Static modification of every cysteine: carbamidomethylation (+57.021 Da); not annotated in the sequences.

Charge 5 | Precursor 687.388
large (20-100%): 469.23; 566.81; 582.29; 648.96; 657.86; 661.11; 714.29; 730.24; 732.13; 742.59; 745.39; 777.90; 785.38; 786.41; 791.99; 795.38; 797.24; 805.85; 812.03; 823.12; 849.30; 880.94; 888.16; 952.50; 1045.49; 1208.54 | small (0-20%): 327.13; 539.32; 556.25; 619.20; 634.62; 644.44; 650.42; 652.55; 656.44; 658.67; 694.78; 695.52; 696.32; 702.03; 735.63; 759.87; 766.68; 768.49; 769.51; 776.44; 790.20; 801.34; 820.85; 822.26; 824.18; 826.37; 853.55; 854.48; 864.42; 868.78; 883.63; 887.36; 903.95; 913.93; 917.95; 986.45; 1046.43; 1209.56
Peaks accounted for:
- 327.13: y3 +HGN
- 469.23: y5 +AA
- 582.29: y6 +I
- 732.13: y14++
- 849.30: y16++ +PH
- 742.59: y21+++
- 785.38: b7
- 1045.49: b9 +PY
- 1208.54: b10 +Y
- 917.95: b16++
- 986.45: b17++ +H
- 657.86: b17+++
- 776.44: y8-H2O
- 556.25: b5-NH3
- 864.42: b8-H2O
- 786.41: b7 M+1
- 1046.43: b9 M+1
- 1209.56: b10 M+1
First choice: DTAERVLPYYKSTIVPHILKGEKVLIAAHGN - 90%
Elemental formula: C157H254N42O44; Theoretical neutral mass: 3431.8929 Da; Intensity explained: 34%; Bond coverage: 9 of 30; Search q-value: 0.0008; Species: Schizosaccharomyces pombe; Precursor neutral mass: 3431.904 Da; Residues whose order the peaks leave open: D1-L7, P8-Y9, K11-V15, I18-L25, H29-N31

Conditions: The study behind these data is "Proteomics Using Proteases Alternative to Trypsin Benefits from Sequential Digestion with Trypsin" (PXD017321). Species of origin: Schizosaccharomyces pombe OY26. Sample conditions: strain: oy26; material: whole cell lysate; extract: in-gel digest with AspN. Proteins were subjected to digestion with Asp-N. How were the spectra acquired? On LTQ Orbitrap Elite, using CID. Expect fragment mass errors of up to 0.5 m/z.